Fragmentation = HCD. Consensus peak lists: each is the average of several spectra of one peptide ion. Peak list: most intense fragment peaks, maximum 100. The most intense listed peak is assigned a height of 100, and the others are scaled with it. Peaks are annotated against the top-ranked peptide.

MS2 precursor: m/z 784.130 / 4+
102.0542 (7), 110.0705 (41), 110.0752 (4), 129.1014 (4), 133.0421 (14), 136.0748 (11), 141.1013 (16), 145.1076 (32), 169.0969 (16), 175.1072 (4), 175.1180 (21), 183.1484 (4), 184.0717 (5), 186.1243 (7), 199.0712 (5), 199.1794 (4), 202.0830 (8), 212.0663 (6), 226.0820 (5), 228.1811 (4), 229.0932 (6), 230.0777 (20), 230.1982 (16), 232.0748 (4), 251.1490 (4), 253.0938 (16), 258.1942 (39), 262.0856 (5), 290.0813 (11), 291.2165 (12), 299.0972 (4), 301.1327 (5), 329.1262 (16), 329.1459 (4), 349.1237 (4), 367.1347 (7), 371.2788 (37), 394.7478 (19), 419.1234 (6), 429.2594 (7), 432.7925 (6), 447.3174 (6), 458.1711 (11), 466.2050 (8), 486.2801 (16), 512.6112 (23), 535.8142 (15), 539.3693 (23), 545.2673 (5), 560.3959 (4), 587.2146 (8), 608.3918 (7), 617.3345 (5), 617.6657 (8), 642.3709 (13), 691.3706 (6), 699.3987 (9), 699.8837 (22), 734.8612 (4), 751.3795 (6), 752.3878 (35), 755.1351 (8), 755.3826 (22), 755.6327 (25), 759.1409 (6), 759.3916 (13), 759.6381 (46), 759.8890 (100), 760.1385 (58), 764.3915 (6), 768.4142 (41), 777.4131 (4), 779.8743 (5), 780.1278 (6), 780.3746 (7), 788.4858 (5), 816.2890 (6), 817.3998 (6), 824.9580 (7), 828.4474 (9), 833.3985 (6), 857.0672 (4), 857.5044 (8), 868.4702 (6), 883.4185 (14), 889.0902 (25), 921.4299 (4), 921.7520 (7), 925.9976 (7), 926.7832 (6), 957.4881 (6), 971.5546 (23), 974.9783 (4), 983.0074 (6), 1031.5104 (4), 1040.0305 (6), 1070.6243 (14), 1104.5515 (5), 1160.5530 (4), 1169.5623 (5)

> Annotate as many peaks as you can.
{"175.1180": "y1", "447.3174": "y2", "560.3959": "y3", "788.4858": "y5", "394.7478": "y5^2", "817.3998": "y12^2", "545.2673": "y12^3", "921.7520": "y22^3", "258.1942": "b1", "371.2788": "b2", "539.3693": "b4", "699.3987": "b5", "828.4474": "b6", "957.4881": "b7", "857.5044": "y6-H3PO4", "429.2594": "y6-H3PO4^2", "971.5546": "y7-H3PO4", "486.2801": "y7-H3PO4^2", "1070.6243": "y8-H3PO4", "535.8142": "y8-H3PO4^2", "642.3709": "y10-H3PO4^2", "699.8837": "y11-H3PO4^2", "768.4142": "y12-H3PO4^2", "824.9580": "y13-H3PO4^2", "868.4702": "y14-H3PO4^2", "983.0074": "y16-H3PO4^2", "1040.0305": "y17-H3PO4^2", "1104.5515": "y18-H3PO4^2", "230.1982": "a1", "759.6381": "prec-H3PO4^4", "779.8743": "prec-NH3^4", "141.1013": "internal PA-CO", "169.0969": "internal PA", "184.0717": "internal NS-H2O", "202.0830": "internal NS", "229.0932": "internal NN", "230.0777": "internal ND", "232.0748": "internal AC(+57.02)", "251.1490": "internal IH", "253.0938": "internal HD", "262.0856": "internal C(+57.02)E-CO", "290.0813": "internal C(+57.02)E", "329.1262": "internal PAC(+57.02)", "329.1459": "internal DNV", "367.1347": "internal HDN", "419.1234": "internal C(+57.02)EE", "458.1711": "internal PAC(+57.02)E", "466.2050": "internal HDNV", "587.2146": "internal PAC(+57.02)EE", "102.0542": "imm(E)", "110.0705": "imm(H)", "133.0421": "imm(C(cam))", "145.1076": "tag ion", "759.8890": "prec-H3PO4^4 M+1", "760.1385": "prec-H3PO4^4 M+2", "780.1278": "prec-NH3^4 M+1", "780.3746": "prec-NH3^4 M+2"}

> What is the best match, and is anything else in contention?
(+144.10)-ILPAC(+57.02)EENDNSIHDNVVNS(+79.97)NNIK(+144.10)R
How sure: 0.99
Other candidates: n/a